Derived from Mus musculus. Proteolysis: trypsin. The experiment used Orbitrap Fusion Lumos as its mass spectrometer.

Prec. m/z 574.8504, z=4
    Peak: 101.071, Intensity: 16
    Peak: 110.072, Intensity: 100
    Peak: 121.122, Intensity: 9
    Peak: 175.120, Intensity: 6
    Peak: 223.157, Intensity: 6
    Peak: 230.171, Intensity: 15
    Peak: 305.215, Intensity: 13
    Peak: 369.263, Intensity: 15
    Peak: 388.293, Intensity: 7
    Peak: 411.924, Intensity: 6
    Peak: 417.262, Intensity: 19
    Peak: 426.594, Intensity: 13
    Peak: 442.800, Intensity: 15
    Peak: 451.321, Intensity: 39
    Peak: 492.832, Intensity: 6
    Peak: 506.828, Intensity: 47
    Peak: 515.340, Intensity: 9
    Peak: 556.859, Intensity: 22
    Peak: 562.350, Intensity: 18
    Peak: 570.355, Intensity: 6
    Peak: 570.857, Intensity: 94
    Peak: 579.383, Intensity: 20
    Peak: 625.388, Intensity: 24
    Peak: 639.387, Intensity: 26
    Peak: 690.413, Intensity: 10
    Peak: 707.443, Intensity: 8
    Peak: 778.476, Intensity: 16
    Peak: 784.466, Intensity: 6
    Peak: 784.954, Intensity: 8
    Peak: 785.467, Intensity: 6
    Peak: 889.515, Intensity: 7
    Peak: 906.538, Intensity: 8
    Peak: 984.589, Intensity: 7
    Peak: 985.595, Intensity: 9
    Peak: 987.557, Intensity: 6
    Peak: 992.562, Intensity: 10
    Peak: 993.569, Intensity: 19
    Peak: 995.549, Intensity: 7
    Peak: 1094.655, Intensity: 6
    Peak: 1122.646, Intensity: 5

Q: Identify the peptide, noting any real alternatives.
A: [TMTpro]-K[TMTpro]FQQHIQAQQK[TMTpro]
Estimated probability: 99%
Other contenders: n/a

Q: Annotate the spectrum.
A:
| m/z | ion |
|---|---|
| 110.072 | immonium H |
| 570.857 | b4^2 |
| 506.828 | b3^2 |
| 451.321 | y1 |
| 639.387 | b5^2 |
| 579.383 | y2 |
| 562.350 | y2-NH3 |
| 778.476 | y4 |
| 101.071 | immonium Q |
| 369.263 | b1^2 |
| 442.800 | b2^2 |
| 305.215 | intact tag |
| 426.594 | b5^3 |
| 690.413 | y3-NH3 |
| 707.443 | y3 |
| 906.538 | y5 |
| 889.515 | y5-NH3 |
| 570.355 | p-H2O^4 |

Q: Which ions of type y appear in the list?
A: y1, y2, y3, y4 and y5.

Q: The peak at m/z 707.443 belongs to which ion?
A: The ion at m/z 707.443 is y3, corresponding to the last 3 residues (QQK), charge 1+.

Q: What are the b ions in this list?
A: b1, b2, b3, b4 and b5.